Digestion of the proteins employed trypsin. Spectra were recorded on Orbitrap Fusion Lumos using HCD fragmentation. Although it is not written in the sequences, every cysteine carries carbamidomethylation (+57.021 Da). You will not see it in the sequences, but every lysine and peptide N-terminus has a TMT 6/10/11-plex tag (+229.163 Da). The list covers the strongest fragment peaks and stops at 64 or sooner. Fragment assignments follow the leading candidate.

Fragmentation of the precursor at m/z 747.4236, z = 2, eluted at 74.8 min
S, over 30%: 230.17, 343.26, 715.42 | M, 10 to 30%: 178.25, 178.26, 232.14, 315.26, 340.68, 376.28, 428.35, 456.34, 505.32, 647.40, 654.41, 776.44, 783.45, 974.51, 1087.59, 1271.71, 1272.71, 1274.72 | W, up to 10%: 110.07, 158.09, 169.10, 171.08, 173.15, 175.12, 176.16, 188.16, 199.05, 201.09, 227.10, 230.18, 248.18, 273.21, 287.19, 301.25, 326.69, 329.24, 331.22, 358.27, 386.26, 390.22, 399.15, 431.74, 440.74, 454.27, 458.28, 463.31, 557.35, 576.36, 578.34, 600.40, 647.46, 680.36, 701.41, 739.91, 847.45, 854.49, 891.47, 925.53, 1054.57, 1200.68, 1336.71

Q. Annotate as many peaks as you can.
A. 230.17 (tag ion) | 715.42 (precursor-CH4SO(2+)) | 343.26 (b1) | 376.28 (y1) | 428.35 (a2) | 315.26 (a1) | 974.51 (y7-CH4SO) | 654.41 (b4-CH4SO) | 456.34 (b2) | 1087.59 (y8-CH4SO) | 776.44 (y5) | 783.45 (b5-CH4SO) | 505.32 (y2) | 647.40 (y4) | 854.49 (b6-CH4SO) | 576.36 (y3) | 925.53 (b7-CH4SO) | 891.47 (y6) | 1054.57 (b8-CH4SO) | 358.27 (y1-H2O) | 847.45 (b5)

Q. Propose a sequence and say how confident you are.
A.
1) LIM[Oxidation]DEAAEK [0.99]

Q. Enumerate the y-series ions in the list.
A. y1, y2, y3, y4, y5 and y6.

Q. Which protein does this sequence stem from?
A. DUF4367 domain-containing protein (Dhaf_3329, B8G2J7), residues 24 to 32.

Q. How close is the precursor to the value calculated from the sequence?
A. Calc. m/z 747.4179, error +7.6 ppm.

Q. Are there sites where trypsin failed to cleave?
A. No site was missed.